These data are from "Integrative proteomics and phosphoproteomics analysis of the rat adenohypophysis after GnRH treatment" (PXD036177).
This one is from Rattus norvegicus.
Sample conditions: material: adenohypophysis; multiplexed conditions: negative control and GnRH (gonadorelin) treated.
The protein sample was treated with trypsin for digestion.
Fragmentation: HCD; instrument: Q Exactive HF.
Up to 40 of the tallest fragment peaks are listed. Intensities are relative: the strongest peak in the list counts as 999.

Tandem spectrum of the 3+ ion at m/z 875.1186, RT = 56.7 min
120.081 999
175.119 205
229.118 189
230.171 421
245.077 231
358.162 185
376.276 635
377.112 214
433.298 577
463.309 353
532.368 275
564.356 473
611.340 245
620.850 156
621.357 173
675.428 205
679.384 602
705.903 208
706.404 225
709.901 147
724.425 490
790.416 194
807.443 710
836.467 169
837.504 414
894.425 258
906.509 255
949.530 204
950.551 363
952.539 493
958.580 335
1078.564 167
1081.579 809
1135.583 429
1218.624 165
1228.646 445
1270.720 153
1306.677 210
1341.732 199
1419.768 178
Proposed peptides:
1. [TMT6plex]-AYFILDEFLM[Oxidation]GGDVQDTSK[TMT6plex] [99%]
Modified residues: a TMT 6/10/11-plex tag on the N-terminus, oxidation on M10 and a TMT 6/10/11-plex tag on K19 | Chemical formula: C113[13C]8H185N23[15N]2O37S | Mass error: +1.8 ppm | Share of listed intensity explained: 70% | Bond coverage: 15 of 18 | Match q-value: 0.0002 | Residues the ladder does not order: A1-F3, G12-D13
Explained peaks: 120.08 is F immonium; 229.12 is int LD; 230.17 is whole tag; 245.08 is int DE; 358.16 is int LDE; 376.28 is y1; 377.11 is int M[Oxidation]GGD; 463.31 is y2; 564.36 is y3; 611.34 is b3; 679.38 is y4; 724.43 is b4; 790.42 is y5-NH3; 807.44 is y5; 837.50 is b5; 906.51 is y6; 952.54 is b6; 1078.56 is y8; 1081.58 is b7; 1135.58 is y9; 1218.62 is y10-CH4SO; 1228.65 is b8; 1341.73 is b9